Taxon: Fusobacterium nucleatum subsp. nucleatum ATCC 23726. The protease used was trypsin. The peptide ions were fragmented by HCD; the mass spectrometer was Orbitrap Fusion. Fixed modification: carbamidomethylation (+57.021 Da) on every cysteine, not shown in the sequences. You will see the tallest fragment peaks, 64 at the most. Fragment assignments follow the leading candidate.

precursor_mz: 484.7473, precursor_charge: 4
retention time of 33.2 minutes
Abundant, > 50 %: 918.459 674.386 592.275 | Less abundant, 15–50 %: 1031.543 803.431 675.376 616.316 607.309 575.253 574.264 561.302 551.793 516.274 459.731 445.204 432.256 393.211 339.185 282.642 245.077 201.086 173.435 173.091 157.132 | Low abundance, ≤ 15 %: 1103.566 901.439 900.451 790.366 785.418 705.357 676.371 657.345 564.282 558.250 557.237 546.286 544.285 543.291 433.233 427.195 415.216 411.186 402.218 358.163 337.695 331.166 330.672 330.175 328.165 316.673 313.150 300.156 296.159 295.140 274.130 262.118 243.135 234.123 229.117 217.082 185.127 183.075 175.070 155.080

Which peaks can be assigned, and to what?
y3 (432.256), y4 (561.302), y5 (674.386), y5 2+ (337.695), y6 (803.431), y6 2+ (402.218), y7 (918.459), y7 2+ (459.731), y8 (1031.543), y8 2+ (516.274), y9 2+ (551.793), y10 2+ (616.316), b3 (331.166), b4 (445.204), b5 (592.275), b6 (705.357), y4-H2O (543.291), y6-H2O (785.418), y6-H2O 2+ (393.211), y7-H2O (900.451), y7-NH3 (901.439), y10-H2O 2+ (607.309), b3-H2O (313.150), b4-H2O (427.195), b5-H2O (574.264), b5-NH3 (575.253), a2 (175.070), a5 (564.282), internal AL-CO (157.132), internal AL (185.127), internal EA (201.086), internal DE-CO (217.082), internal LD (229.117), internal NF-CO (234.123), internal LE (243.135), internal DE (245.077), internal NF (262.118), internal ALD (300.156), internal LDE (358.163)

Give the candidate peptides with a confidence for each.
{"DSKNFLEALDELEREK": "confident"}

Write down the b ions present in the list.
b3, b4, b5 and b6.

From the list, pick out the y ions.
y3, y4, y5, y6, y7, y8, y9 and y10.

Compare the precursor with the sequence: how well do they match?
By calculation the m/z is 484.7469, which means an error of +0.8 ppm.